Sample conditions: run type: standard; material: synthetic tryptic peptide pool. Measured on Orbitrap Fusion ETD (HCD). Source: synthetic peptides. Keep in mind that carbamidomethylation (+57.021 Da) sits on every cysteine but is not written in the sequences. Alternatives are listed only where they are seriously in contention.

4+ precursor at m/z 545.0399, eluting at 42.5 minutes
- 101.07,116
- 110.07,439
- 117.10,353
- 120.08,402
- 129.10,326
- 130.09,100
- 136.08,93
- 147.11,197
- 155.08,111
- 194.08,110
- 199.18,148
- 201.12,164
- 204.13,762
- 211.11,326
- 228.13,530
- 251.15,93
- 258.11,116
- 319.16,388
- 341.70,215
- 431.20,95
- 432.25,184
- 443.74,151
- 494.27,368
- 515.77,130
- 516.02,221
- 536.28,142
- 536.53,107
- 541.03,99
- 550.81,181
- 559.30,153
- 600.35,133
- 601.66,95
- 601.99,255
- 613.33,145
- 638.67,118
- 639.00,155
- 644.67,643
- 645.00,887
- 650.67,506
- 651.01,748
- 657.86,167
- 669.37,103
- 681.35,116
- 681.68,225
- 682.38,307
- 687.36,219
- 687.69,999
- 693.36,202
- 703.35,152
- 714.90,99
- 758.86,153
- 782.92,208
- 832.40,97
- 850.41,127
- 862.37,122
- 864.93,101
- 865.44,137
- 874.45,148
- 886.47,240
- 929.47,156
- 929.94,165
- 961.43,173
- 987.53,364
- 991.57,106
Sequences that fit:
  VQEQQHLDVLTGFHLLDGK, almost certain
PTMs: none
Theoretical neutral mass: 2176.1277 Da
Precursor error: +1.3 ppm
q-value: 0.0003
Measured neutral mass: 2176.130 Da
Order not fixed by the main ion series: E3-Q5, H6-L7, G12-F13, H14-L15
Marked peaks: 101.07 [Q immonium]; 110.07 [H immonium]; 120.08 [F immonium]; 129.10 [y1-H2O]; 130.09 [y1-NH3]; 147.11 [y1]; 204.13 [y2]; 211.11 [b2-NH3]; 228.13 [b2]; 251.15 [internal HL]; 258.11 [internal QE]; 319.16 [y3]; 341.70 [y6(2+)]; 432.25 [y4]; 443.74 [y8(2+)]; 494.27 [y9(2+)]; 550.81 [y10(2+)]; 600.35 [y11(2+)]; 650.67 [y17(3+)]; 651.01 [y17(3+) iso1]; 657.86 [y12(2+)]; 682.38 [y6]; 693.36 [y18(3+)]; 782.92 [y14(2+)]; 864.93 [b15-NH3(2+)]; 865.44 [b15-NH3(2+) iso1]; 886.47 [y8]; 961.43 [b8-NH3]; 987.53 [y9]